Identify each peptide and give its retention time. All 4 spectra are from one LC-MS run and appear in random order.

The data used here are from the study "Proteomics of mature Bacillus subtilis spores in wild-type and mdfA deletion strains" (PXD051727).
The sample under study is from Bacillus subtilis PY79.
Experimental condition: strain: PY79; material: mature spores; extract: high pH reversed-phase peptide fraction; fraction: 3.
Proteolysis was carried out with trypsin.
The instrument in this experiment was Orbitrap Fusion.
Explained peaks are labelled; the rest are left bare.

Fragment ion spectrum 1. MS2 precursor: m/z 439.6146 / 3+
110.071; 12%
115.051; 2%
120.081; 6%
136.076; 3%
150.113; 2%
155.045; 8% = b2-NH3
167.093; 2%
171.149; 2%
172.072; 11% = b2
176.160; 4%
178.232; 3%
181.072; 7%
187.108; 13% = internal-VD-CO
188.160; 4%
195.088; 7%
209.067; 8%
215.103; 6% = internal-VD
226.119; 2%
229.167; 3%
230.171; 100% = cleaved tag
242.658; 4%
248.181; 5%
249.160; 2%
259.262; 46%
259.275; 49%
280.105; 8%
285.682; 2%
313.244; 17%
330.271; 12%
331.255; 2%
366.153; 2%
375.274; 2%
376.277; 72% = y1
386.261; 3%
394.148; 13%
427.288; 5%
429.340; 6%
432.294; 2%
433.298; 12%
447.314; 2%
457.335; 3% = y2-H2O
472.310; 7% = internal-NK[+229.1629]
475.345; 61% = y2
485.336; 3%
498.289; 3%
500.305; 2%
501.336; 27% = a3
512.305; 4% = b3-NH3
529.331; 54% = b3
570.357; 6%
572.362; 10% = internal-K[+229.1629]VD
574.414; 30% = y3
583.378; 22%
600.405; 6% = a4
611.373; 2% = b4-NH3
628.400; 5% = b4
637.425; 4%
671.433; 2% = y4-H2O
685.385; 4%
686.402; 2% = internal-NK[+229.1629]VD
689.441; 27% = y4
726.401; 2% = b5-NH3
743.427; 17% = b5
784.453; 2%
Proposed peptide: GNK[+229.1629]VDVVK[+229.1629]
Assignment confidence: almost certain, 99%
Lower-ranked matches: none
Retention time: 29.4 min

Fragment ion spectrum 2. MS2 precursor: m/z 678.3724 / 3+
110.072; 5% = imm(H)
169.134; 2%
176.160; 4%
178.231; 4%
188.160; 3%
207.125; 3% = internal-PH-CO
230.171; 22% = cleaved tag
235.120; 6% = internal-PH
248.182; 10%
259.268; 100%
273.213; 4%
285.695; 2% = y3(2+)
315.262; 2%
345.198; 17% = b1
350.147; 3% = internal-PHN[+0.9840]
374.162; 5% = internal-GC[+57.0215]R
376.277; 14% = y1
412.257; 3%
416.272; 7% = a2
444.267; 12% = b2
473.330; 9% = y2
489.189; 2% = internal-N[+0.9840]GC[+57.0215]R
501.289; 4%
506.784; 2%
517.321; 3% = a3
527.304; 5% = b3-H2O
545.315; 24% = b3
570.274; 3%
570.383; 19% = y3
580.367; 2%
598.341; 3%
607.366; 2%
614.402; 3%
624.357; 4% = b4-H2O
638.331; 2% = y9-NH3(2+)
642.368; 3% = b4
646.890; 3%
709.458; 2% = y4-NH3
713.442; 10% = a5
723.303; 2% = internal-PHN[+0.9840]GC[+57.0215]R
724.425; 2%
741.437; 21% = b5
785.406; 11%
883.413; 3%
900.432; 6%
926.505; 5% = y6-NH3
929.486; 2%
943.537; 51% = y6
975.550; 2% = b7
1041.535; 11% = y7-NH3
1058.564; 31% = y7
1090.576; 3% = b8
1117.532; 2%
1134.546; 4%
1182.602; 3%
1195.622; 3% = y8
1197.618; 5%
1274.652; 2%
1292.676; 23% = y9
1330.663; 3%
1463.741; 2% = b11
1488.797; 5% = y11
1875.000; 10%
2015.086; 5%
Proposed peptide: [+229.1629]-DVTPVPHN[+0.9840]GC[+57.0215]RPPK[+229.1629]
Assignment confidence: almost certain, 99%
Lower-ranked matches: none
Retention time: 32.6 min

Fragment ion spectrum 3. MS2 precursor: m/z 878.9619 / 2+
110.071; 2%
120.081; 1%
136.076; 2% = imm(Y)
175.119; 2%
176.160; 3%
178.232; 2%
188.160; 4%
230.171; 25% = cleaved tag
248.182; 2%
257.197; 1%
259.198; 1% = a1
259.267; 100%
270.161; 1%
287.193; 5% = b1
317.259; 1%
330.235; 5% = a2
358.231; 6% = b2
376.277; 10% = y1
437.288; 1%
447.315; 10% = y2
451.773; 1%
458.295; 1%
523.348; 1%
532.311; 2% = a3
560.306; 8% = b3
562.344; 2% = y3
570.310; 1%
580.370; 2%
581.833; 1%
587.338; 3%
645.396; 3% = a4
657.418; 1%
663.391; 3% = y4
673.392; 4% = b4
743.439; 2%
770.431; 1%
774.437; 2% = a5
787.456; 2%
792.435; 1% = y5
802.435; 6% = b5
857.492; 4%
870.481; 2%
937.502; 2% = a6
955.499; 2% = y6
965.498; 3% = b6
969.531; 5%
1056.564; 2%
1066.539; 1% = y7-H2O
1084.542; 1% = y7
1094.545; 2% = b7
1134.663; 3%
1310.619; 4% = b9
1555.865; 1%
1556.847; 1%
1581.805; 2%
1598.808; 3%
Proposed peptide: [+229.1629]-GAW[+15.9949]LEYETDAK[+229.1629]
Assignment confidence: highly likely, 90%
Lower-ranked matches: none
Retention time: 60.7 min

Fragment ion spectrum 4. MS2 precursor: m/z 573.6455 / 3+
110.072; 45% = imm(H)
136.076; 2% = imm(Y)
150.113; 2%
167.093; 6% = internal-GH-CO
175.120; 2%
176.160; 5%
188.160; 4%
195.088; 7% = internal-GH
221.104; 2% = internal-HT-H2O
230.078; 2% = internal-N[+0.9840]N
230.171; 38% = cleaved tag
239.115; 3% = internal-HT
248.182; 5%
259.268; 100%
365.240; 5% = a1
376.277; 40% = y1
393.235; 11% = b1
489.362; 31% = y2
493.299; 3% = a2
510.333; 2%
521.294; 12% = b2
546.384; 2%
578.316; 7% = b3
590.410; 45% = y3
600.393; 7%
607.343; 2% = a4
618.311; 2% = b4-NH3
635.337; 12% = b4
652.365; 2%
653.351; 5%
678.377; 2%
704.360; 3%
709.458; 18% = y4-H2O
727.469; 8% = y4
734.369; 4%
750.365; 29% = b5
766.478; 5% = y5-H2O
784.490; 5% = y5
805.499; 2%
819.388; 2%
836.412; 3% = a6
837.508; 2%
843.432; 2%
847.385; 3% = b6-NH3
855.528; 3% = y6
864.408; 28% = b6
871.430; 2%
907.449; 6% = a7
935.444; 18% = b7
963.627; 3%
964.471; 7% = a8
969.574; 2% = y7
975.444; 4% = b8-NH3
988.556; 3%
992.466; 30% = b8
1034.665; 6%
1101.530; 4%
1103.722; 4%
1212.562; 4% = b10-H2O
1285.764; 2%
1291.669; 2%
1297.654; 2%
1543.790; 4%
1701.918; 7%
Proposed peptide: [+229.1629]-YQGGN[+0.9840]NAGHTIK[+229.1629]
Assignment confidence: almost certain, 99%
Lower-ranked matches: none
Retention time: 25.9 min